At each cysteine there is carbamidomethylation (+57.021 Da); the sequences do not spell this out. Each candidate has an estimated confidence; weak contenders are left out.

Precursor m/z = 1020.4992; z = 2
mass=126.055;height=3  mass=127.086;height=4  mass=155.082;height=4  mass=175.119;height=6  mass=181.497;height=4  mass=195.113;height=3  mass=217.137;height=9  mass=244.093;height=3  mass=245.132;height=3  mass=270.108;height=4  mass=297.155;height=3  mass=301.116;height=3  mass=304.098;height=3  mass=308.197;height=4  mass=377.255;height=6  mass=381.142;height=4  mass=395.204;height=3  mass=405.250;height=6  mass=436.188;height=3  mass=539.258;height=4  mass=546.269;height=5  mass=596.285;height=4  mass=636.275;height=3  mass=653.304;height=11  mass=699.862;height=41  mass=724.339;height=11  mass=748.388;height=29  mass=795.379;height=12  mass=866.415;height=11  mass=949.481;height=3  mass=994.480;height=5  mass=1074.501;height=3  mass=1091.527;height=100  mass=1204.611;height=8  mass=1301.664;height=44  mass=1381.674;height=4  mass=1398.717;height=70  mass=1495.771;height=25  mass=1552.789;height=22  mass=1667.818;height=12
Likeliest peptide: MLQDGPPPLPQAAAGGGSGYR (prob. 99%)
Mods: none
Calculated mass: 2038.9895 Da
Precursor error: -2.7 ppm
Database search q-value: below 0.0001
Source protein: RNA helicase (DDX3X, A0A125YSI7)
Protein's organism: Toxoplasma gondii
Observed mass: 2038.984 Da
Residues the ladder does not order: M1-L2, G17-S18, G19-Y20
Peak labels: y(1) 175.119; y(3) 395.204; y(5) 539.258; y(6) 596.285; y(7) 653.304; y(8) 724.339; y(9) 795.379; y(10) 866.415; y(11) 994.480; y(12) 1091.527; y(12)++ 546.269; y(13) 1204.611; y(14) 1301.664; y(15) 1398.717; y(15)++ 699.862; y(16) 1495.771; y(16)++ 748.388; y(17) 1552.789; y(18) 1667.818; b(2) 245.132; b(9) 949.481; y(7)-NH3 636.275; y(12)-NH3 1074.501; a(2) 217.137; internal GP-CO 127.086; internal GP 155.082; internal PP 195.113; internal QD 244.093; internal DGP 270.108; internal PQA 297.155; internal QDG 301.116; internal PPL 308.197; internal PPPL 405.250

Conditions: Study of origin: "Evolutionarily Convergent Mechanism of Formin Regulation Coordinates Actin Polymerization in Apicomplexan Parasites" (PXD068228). organism=Toxoplasma gondii ME49. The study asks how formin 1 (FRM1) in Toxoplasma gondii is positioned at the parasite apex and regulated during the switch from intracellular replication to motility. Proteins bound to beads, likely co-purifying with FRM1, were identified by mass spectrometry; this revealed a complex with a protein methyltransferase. Conditions of this sample: strain: ME49; extract: in-gel tryptic digest. Proteins were digested with trypsin. The mass spectrometer used for acquisition was Orbitrap Eclipse.